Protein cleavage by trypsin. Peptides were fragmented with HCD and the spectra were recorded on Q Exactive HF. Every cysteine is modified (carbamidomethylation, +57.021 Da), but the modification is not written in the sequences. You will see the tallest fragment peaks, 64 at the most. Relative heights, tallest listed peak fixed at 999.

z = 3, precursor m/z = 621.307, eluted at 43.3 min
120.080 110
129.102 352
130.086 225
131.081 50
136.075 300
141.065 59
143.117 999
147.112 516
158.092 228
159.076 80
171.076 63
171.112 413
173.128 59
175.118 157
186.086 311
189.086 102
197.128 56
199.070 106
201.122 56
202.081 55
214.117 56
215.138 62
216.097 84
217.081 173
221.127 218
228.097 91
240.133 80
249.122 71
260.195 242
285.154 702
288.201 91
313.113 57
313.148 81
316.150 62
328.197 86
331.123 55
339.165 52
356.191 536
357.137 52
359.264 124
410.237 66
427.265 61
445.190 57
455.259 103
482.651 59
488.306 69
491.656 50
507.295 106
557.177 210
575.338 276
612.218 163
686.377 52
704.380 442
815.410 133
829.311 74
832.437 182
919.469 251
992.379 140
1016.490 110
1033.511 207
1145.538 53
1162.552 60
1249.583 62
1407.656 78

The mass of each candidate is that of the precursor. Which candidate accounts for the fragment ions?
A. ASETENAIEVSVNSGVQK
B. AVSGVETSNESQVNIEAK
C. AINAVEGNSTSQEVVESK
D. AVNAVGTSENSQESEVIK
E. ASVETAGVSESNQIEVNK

AVNAVGTSENSQESEVIK, listed as D. The b and y ion matches total 2 for A, 2 for B, 1 for C, 16 for D and 3 for E.

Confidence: firm
Peak labels:
y1-18	129.102
y1-17	130.086
int(GT-28)	131.081
int(GT-18)	141.065
a2	143.117
y1	147.112
int(NA-28)	158.092
int(GT)	159.076
int(TS-18)	171.076
b2	171.112
int(NA)	186.086
int(TS)	189.086
int(SE-18)	199.070
int(NS)	202.081
int(VN)	214.117
int(SQ)	216.097
int(SE)	217.081
y2	260.195
b3	285.154
int(SEN-18)	313.113
int(SEV)	316.150
a4	328.197
int(SEN)	331.123
b4-17	339.165
b4	356.191
y3	359.264
a5	427.265
int(ESEV)	445.190
b5	455.259
y4	488.306
y5	575.338
y6	704.380
y7-17	815.410
y7	832.437
y8	919.469
y9-17	1016.490
y9	1033.511
y10	1162.552
y11	1249.583
y13	1407.656